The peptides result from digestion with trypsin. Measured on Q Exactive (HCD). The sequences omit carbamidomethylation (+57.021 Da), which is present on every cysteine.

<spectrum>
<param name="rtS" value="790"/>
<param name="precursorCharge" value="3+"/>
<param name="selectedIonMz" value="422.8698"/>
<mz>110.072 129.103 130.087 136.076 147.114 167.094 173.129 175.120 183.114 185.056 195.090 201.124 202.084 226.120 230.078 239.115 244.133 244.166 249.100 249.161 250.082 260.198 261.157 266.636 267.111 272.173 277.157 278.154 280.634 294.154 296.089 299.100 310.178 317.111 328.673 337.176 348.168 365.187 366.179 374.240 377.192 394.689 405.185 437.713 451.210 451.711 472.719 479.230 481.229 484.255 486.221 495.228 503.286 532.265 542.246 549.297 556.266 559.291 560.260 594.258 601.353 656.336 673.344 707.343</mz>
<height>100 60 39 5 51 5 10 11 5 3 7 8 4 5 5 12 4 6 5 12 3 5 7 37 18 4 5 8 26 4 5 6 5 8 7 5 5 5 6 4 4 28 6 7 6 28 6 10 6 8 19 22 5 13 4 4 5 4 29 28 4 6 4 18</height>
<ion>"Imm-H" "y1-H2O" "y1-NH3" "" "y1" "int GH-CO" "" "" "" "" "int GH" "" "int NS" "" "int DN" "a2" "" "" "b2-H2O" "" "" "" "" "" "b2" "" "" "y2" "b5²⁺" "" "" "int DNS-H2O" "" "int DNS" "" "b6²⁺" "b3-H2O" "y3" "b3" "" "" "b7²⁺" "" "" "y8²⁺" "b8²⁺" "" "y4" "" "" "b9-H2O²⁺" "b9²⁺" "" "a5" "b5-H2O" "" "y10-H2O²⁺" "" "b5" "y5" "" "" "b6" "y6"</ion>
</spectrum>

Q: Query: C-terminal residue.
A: K, that is, lysine.

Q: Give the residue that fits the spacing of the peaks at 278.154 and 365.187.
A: A difference of 87.033 is observed; it matches serine (S), residue mass 87.032.

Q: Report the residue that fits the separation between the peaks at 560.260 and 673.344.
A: Delta = 113.084; match: leucine or isoleucine (L/I) (residue mass 113.084).

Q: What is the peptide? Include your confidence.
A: HEVGHIDNSMK (confidence 0.99)

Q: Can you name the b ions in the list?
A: b2, b3, b5, b6, b7, b8 and b9.

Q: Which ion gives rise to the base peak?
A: For m/z 110.072, the assignment is Imm-H: the immonium ion of histidine.